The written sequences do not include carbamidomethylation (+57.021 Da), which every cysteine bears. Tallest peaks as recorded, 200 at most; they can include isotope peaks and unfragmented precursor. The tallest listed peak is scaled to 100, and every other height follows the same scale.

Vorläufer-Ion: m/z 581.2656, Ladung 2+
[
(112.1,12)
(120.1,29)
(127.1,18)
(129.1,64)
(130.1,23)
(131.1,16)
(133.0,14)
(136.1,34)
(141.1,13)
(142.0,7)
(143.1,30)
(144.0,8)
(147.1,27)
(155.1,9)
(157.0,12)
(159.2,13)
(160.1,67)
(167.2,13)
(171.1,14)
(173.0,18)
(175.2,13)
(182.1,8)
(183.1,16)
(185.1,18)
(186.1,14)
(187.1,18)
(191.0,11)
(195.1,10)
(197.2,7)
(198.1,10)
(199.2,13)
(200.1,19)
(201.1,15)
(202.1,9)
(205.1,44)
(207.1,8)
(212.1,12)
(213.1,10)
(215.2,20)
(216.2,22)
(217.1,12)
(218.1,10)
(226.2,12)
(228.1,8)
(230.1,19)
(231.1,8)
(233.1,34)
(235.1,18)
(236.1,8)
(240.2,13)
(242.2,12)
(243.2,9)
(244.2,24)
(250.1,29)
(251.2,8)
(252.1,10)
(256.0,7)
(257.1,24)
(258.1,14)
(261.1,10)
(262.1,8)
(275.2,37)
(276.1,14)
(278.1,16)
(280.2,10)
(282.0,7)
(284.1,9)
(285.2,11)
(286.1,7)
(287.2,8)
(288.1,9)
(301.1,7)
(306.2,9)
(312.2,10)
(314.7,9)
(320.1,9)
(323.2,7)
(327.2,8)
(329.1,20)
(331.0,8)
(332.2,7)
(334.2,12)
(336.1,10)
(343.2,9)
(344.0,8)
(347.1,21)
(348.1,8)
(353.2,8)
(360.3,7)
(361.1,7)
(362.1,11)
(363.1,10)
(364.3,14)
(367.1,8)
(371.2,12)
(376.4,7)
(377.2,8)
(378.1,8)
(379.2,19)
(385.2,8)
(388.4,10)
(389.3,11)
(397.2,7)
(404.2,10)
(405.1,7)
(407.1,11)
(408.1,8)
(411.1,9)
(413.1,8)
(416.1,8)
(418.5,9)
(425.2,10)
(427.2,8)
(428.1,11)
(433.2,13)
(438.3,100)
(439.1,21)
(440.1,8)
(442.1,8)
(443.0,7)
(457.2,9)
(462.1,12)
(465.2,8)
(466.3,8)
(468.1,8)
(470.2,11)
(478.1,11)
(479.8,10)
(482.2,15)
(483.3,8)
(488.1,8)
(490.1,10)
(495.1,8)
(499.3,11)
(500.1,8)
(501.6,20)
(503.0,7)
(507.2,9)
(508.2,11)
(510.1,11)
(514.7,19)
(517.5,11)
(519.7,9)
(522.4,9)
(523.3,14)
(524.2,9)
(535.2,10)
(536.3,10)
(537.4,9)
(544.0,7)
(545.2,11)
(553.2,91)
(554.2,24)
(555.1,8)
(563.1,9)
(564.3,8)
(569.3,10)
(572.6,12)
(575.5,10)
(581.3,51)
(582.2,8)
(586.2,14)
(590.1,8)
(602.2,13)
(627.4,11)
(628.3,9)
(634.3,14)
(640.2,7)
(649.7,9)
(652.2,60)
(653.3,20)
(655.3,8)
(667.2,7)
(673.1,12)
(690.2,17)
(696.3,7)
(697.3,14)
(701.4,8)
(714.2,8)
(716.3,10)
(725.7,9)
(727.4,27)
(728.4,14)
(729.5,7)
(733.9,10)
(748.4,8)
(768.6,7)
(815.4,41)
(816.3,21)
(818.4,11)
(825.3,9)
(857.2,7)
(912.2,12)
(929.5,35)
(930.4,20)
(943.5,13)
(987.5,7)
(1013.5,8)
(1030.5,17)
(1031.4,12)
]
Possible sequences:
1) MTNYVN[Deamidated]YGAK - 99%
Chemical formula: C51H76N12O17S
Calculated monoisotopic mass: 1160.5172 Da
Precursor error: -0.5 ppm
Share of listed intensity explained: 29%
Neutral mass: 1160.517 Da
Stretches of unproven order: none
Ions assigned: y1 +K at 147.1, y2 +A at 218.1, y3 +G at 275.2, y4 +Y at 438.3, y5 +N[Deamidated] at 553.2, y6 +V at 652.2, y7 +Y at 815.4, y8 +N at 929.5, y9 +T at 1030.5, b2 +MT at 233.1, b3 +N at 347.1, b4 +Y at 510.1, y1-H2O at 129.1, y2-H2O at 200.1, y3-H2O at 257.1, b3-H2O at 329.1, a2 at 205.1, a4 at 482.2, a6 at 696.3, imm. Y at 136.1, y4 iso1 at 439.1, y5 iso1 at 554.2, y6 iso1 at 653.3, y7 iso1 at 816.3, y8 iso1 at 930.4, y9 iso1 at 1031.4

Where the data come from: In terms of species, the sample is from Plasmodium berghei anka. Experimental condition: strain: ANKA. Fragment tolerance: 0.5 m/z.